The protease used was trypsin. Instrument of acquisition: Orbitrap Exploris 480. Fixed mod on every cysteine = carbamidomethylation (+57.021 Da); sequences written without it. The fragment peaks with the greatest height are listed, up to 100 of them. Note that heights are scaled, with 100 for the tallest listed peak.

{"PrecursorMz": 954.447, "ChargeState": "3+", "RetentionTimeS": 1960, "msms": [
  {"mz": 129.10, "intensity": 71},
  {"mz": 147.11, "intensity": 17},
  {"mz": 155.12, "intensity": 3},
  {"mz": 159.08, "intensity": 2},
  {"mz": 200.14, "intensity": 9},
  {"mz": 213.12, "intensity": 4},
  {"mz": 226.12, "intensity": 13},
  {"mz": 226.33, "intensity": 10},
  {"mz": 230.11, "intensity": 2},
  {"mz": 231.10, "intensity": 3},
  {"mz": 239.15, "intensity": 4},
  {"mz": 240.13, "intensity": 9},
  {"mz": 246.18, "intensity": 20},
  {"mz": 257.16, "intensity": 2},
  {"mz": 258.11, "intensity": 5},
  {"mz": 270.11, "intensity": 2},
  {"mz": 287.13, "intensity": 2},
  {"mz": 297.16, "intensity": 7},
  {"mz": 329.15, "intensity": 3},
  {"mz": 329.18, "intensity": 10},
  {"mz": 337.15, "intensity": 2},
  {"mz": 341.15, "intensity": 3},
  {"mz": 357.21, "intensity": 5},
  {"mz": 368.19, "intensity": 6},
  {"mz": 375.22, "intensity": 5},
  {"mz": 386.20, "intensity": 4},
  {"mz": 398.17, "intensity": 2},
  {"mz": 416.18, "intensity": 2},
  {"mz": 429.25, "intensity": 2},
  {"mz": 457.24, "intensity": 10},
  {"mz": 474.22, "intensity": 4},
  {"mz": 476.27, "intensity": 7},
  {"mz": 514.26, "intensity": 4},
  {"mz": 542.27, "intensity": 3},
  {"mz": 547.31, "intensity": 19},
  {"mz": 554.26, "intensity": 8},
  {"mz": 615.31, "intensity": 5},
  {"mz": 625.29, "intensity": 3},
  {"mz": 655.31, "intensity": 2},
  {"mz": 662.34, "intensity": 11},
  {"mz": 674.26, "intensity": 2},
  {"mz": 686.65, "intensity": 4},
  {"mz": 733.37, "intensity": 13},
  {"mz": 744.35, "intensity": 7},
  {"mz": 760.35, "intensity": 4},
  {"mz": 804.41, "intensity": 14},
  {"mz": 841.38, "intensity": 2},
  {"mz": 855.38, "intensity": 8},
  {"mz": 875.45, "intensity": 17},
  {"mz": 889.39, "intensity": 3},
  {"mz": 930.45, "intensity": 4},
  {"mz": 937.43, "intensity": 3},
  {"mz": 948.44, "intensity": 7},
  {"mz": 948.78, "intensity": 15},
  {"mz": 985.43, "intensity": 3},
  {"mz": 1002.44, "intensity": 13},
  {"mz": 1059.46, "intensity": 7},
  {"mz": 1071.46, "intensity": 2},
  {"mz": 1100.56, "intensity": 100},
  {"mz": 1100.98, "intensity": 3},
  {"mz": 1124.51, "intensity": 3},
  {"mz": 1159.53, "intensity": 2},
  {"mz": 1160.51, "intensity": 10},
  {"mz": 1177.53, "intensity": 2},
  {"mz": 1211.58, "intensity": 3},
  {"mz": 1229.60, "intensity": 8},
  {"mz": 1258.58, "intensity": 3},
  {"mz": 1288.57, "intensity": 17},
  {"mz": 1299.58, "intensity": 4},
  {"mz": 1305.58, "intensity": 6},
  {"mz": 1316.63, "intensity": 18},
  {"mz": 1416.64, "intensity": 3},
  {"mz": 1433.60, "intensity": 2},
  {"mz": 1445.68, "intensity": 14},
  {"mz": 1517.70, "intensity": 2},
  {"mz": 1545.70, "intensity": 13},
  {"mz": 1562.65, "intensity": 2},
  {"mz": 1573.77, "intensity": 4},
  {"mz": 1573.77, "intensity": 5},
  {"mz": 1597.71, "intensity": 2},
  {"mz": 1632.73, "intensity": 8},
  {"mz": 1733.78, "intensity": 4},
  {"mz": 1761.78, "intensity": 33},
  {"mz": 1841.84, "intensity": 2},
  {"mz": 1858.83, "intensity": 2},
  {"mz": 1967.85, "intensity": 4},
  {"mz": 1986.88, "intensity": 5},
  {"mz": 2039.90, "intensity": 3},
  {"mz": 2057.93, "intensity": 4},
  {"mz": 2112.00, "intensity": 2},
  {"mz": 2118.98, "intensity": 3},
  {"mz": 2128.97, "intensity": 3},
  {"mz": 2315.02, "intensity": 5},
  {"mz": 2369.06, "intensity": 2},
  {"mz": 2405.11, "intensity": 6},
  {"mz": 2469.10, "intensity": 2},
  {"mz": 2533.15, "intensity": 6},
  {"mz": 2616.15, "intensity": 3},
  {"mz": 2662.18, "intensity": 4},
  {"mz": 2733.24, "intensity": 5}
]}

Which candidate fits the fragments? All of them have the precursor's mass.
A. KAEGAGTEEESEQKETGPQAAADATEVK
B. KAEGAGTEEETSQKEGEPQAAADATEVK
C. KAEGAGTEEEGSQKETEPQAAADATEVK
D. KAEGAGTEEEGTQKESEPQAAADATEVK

Answer D: KAEGAGTEEEGTQKESEPQAAADATEVK. A count of matched b and y ions gives 30 for A, 32 for B, 33 for C and 39 for D.

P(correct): 0.99
Fragment assignments: 129.10 y1-H2O, 147.11 y1, 159.08 int GT, 200.14 b2, 226.12 int PQ, 230.11 int TQ, 231.10 int TE, 246.18 y2, 257.16 int QK, 258.11 int AEG, 287.13 int GTQ, 297.16 int PQA, 329.15 int AEGA, 329.18 b3, 357.21 y3-H2O, 368.19 b4-H2O, 375.22 y3, 386.20 b4, 416.18 int EGTQ, 429.25 a5, 457.24 b5, 474.22 int KESE, 476.27 y4, 514.26 b6, 542.27 y11-NH3++, 547.31 y5, 554.26 int PQAAAD, 615.31 b7, 662.34 y6, 733.37 y7, 744.35 b8, 804.41 y8, 855.38 b9-H2O, 875.45 y9, 930.45 y18++, 948.44 precursor-H2O+++, 948.78 precursor-NH3+++, 985.43 b19-NH3++, 1002.44 b10, 1059.46 b11, 1100.56 y11, 1160.51 b12, 1229.60 y12, 1288.57 b13, 1299.58 b26-H2O++, 1316.63 y13, 1445.68 y14, 1517.70 a15, 1545.70 b15, 1573.77 y15, 1632.73 b16, 1733.78 a17, 1761.78 b17, 1858.83 b18, 1986.88 b19, 2039.90 b20-H2O, 2057.93 b20, 2128.97 b21, 2315.02 b23, 2405.11 y23, 2469.10 b25-H2O, 2533.15 y25, 2616.15 b26, 2662.18 y26, 2733.24 y27